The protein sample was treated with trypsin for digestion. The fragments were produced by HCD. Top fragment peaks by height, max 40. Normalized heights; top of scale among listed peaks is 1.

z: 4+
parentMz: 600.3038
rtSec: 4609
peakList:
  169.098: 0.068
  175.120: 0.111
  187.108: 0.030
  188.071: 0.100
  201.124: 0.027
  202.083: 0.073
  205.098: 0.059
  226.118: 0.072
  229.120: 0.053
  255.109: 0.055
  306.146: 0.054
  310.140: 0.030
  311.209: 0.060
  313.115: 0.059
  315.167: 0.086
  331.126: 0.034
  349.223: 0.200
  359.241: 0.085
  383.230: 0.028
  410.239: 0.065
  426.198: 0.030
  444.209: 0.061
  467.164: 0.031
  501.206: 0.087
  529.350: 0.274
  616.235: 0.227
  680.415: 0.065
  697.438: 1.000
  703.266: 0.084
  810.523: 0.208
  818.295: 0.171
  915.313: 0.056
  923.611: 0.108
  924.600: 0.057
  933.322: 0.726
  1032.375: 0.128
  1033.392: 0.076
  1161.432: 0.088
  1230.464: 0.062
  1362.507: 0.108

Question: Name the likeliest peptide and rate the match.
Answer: {"DRDNDSDDVESNLLLPAGIALR": 0.99}

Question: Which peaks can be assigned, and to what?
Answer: 175.120 y1 +R, 359.241 y3 +AL, 529.350 y5 +GI, 697.438 y7 +PA, 349.223 y7²⁺, 810.523 y8 +L, 923.611 y9 +L, 501.206 b4, 616.235 b5 +D, 703.266 b6 +S, 818.295 b7 +D, 933.322 b8 +D, 467.164 b8²⁺, 1161.432 b10 +VE, 1362.507 b12 +SN, 680.415 y7-NH3, 255.109 b2-NH3, 915.313 b8-H2O, 1230.464 b11-H2O, 169.098 int. PA, 201.124 int. VE-CO, 202.083 int. SN, 226.118 int. PAG, 229.120 int. VE, 313.115 int. ESN-H2O, 315.167 int. SNL, 331.126 int. ESN, 410.239 int. PAGIA, 444.209 int. ESNL

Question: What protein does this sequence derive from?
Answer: Myoferlin (MYOF, Q9NZM1), residues 335 to 356.

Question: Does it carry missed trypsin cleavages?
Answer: The sequence shows 1: after R2.

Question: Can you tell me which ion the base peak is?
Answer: It is y7 at m/z 697.438: the last 7 residues (PAGIALR), charge 1+.

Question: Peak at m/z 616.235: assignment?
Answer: Peak m/z 616.235 -> b5: the first 5 residues (DRDND), charge 1+.